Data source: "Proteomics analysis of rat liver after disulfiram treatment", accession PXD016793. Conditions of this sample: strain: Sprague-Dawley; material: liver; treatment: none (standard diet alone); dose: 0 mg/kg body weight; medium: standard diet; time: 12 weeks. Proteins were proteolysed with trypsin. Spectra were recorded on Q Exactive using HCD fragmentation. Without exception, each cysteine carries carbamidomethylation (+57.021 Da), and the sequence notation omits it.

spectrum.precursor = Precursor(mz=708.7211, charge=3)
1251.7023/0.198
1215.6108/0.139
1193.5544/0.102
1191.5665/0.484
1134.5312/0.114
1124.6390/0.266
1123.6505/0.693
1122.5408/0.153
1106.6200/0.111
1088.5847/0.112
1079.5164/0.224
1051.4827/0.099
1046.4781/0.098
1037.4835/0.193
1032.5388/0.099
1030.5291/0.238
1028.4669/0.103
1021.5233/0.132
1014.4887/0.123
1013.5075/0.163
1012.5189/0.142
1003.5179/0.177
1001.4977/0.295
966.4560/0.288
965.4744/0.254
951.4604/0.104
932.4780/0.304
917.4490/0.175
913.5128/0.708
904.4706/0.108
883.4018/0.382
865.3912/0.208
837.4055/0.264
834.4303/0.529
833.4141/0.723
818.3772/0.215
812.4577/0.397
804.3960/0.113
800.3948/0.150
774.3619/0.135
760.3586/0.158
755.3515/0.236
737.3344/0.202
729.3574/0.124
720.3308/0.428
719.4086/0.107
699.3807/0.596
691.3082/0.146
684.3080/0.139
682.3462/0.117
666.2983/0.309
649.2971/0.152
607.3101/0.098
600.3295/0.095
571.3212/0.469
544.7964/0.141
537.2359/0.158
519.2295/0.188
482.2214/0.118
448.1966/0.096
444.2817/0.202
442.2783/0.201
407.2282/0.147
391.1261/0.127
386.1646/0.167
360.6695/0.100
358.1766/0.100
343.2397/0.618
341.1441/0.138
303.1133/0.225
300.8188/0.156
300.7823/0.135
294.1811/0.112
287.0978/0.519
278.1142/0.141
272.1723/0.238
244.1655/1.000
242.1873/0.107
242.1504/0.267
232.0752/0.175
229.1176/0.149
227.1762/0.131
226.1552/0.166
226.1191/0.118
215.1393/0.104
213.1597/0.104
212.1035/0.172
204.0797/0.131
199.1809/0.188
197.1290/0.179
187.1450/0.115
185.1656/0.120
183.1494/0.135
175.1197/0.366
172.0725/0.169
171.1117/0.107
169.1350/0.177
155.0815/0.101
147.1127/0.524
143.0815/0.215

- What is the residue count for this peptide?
  Length: 19 residues.

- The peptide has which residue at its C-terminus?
  Arginine [R].

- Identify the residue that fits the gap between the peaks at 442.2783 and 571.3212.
  The peaks are 129.0429 apart, matching glutamate (E) with residue mass 129.0426.

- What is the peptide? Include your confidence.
  AAVCTELKQPLTIQEVAPR (very high, 99%)

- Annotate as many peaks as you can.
  143.08 = b2, 175.12 = y1, 242.15 = b3, 272.17 = y2, 391.13 = int(CTE), 442.28 = y4, 571.32 = y5, 699.38 = y6, 812.46 = y7, 913.51 = y8, 1106.62 = y10-NH3, 1123.65 = y10, 1251.70 = y11

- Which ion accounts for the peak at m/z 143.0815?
  Ion: b2. m/z: 143.0815. Corresponds to the first 2 residues (AA), charge 1+.

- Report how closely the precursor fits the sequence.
  The deviation from the calculated m/z of 708.7209 is +0.3 ppm.

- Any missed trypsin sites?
  Yes; the enzyme missed 1, after K8.